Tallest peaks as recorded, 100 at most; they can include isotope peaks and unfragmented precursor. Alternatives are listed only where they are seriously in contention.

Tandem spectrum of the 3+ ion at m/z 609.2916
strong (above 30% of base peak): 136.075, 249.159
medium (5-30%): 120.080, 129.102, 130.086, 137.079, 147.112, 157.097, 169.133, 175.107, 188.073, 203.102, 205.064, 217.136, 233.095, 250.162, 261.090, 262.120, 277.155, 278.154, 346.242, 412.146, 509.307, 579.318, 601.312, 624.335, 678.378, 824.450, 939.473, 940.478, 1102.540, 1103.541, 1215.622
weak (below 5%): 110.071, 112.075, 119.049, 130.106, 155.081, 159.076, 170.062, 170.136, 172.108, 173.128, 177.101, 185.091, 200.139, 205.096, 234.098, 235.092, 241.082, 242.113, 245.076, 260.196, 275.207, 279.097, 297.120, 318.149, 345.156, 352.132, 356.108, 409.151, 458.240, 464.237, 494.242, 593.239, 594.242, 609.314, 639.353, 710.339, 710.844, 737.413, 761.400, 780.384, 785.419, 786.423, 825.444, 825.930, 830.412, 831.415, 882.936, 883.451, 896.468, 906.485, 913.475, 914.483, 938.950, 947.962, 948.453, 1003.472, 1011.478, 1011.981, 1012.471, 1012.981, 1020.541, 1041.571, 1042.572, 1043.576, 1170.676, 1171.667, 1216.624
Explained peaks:
147.112,y1
275.207,y2
346.242,y3
509.307,y4
624.335,y5
737.413,y6
824.450,y7
939.473,y8
1102.540,y9
1215.622,y10
710.339,y12^2
203.102,b2
129.102,y1-18
130.086,y1-17
185.091,b2-18
242.113,b3-18
593.239,b6-18
175.107,a2
159.076,int(TG)
177.101,int(GF-28)
200.139,int(AK)
205.064,int(GM(+15.99))
205.096,int(GF)
249.159,int(IY-28)
262.120,int(GFG)
277.155,int(IY)
279.097,int(YD)
318.149,int(GM(+15.99)I)
352.132,int(FGM(+15.99))
409.151,int(GFGM(+15.99))
120.080,imm(F)
136.075,imm(Y)
130.106,y1-18+i
137.079,imm(Y)+i
250.162,int(IY-28)+i
710.844,y12^2+i
940.478,y8+i
1103.541,y9+i
1216.624,y10+i
Peptide candidates:
  TTGFGM(+15.99)IYDSLDYAKK	99%
PTMs: oxidation on M6; Elemental formula: C82H124N18O27S; Calculated mass: 1824.8604 Da; Explained intensity: 66%; Backbone bonds with an ion: 12 of 15; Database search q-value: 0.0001; Protein match: Small ribosomal subunit protein eS24 (RPS24, P62847); Species: Homo sapiens; Observed mass: 1824.853 Da

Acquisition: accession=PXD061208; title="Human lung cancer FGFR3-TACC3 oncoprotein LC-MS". This sample is of Homo sapiens origin. RIPA lysis, anti-FLAG M2 bead immunoprecipitation, FASP trypsin digestion; nanoLC (C18, 60 min gradient) on Orbitrap Exploris 480 with FAIMS (-40/-60 V), DDA HCD, label-free. Sample details: strain: A549; material: cell lysate immunoprecipitate; genotype: FGFR3 overexpression; extract: anti-FLAG immunoprecipitation. Protease used: trypsin. Setup: Orbitrap Exploris 480, HCD.